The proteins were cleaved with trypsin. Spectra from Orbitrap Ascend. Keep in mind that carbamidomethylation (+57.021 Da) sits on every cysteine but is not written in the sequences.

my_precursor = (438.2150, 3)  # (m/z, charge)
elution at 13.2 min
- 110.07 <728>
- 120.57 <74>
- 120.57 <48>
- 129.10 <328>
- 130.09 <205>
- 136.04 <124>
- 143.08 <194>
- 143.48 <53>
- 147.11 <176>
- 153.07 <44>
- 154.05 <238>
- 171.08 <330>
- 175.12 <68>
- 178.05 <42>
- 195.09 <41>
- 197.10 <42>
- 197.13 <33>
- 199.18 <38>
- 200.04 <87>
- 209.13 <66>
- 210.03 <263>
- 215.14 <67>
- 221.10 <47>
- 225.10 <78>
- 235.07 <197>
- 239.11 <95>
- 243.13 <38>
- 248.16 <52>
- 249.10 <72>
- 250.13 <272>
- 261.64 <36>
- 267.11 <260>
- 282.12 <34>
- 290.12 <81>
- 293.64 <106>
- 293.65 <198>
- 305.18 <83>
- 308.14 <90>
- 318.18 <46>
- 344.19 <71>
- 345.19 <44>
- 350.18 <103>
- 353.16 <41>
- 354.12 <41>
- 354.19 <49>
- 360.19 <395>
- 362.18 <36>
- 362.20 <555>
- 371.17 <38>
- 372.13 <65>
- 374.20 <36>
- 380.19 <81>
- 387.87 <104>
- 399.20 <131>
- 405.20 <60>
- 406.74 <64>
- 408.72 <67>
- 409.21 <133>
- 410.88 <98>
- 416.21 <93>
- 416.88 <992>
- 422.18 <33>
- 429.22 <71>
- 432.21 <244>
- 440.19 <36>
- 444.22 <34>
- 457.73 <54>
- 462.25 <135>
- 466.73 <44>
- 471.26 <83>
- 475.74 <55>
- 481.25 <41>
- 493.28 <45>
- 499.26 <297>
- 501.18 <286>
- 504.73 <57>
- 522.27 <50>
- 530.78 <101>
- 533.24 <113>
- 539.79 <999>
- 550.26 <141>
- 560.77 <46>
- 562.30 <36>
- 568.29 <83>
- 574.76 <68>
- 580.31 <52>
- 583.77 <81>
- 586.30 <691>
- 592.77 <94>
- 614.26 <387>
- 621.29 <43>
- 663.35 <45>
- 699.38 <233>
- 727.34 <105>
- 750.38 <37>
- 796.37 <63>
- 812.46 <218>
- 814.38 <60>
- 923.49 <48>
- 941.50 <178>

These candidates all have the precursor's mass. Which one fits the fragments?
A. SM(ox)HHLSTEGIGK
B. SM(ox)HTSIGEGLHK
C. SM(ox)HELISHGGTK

The answer is C, SM(ox)HELISHGGTK. Count of matched b and y ions: 7 for A, 7 for B and 23 for C.

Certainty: almost certain, 99%
What each peak is: y10++ at 539.79, prec-CH4SO+++ at 416.88, immonium H at 110.07, y6 at 586.30, y4 at 362.20, y10+++ at 360.19, b5 at 614.26, b2-CH4SO at 171.08, y1-H2O at 129.10, y5 at 499.26, b4 at 501.18, y5++ at 250.13, int HE at 267.11, prec-H2O+++ at 432.21, y7 at 699.38, y8 at 812.46, y1-NH3 at 130.09, y6++ at 293.65, b2 at 235.07, y9 at 941.50, y1 at 147.11, b5-CH4SO at 550.26, y9-H2O++ at 462.25, y11+++ at 409.21, b10++ at 533.24, b6 at 727.34, y10-H2O++ at 530.78, int HE-CO at 239.11, b3-CH4SO at 308.14, y6-H2O at 568.29, y9++ at 471.26, y3 at 305.18, b11++ at 583.77, int HEL at 380.19, int SH at 225.10, int HE-H2O at 249.10, y4-H2O at 344.19, b11-H2O++ at 574.76, int EL-CO at 215.14, b3 at 372.13, y8++ at 406.74, b7-H2O at 796.37, b7 at 814.38, b9++ at 504.73, y2 at 248.16, y9-H2O at 923.49, b6-CH4SO at 663.35, int HELI at 493.28, int SH-CO at 197.10, b3-H2O at 354.12, int HG at 195.09, y5-H2O at 481.25, int HGGT at 353.16, int EL at 243.13, b7-CH4SO at 750.38, int HEL-H2O at 362.18, int SHG at 282.12